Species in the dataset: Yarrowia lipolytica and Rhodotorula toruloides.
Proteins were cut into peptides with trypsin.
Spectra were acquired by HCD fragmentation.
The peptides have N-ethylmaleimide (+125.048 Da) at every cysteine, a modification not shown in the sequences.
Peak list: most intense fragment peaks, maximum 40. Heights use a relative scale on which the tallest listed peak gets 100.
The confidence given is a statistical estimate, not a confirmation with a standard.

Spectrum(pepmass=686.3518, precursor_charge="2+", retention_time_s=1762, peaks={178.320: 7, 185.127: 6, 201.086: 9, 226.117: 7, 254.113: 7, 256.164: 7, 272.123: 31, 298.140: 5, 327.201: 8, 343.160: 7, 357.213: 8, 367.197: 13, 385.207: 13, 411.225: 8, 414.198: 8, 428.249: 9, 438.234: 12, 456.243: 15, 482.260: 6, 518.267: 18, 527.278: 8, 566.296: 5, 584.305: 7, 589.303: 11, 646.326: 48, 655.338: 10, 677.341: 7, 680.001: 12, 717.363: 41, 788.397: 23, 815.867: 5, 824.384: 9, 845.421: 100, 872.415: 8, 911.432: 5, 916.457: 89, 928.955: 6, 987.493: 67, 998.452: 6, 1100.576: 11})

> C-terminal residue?
Arginine (R)

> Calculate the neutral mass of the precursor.
1370.689 Da, found by subtracting 1.00728 from the m/z and multiplying the difference by 2.

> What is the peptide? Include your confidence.
EAALAAGAAGAGAGASR 0.99

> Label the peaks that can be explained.
185.127 AL internal; 201.086 b2; 254.113 b3-H2O; 256.164 AAL internal; 272.123 b3; 327.201 AALA internal; 357.213 a4; 367.197 b4-H2O; 385.207 b4; 428.249 a5; 438.234 b5-H2O; 456.243 b5; 518.267 y6; 527.278 b6; 566.296 b7-H2O; 584.305 b7; 589.303 y7; 646.326 y8; 655.338 b8; 677.341 parent-H2O^2+; 717.363 y9; 788.397 y10; 845.421 y11; 916.457 y12; 987.493 y13; 1100.576 y14

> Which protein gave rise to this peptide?
RHTO0S20e00562g1_1 (RHTO0S_20e00562g, A0A061BNU2, Rhodotorula toruloides), residues 391 to 407 (other genes whose proteins hold it: 1).

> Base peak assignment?
At m/z 845.421: y11, corresponding to the last 11 residues (GAAGAGAGASR), charge 1+.

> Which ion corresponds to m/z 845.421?
The peak at m/z 845.421 is assigned to y11, which represents the last 11 residues (GAAGAGAGASR), charge 1+.

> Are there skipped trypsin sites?
No missed cleavages.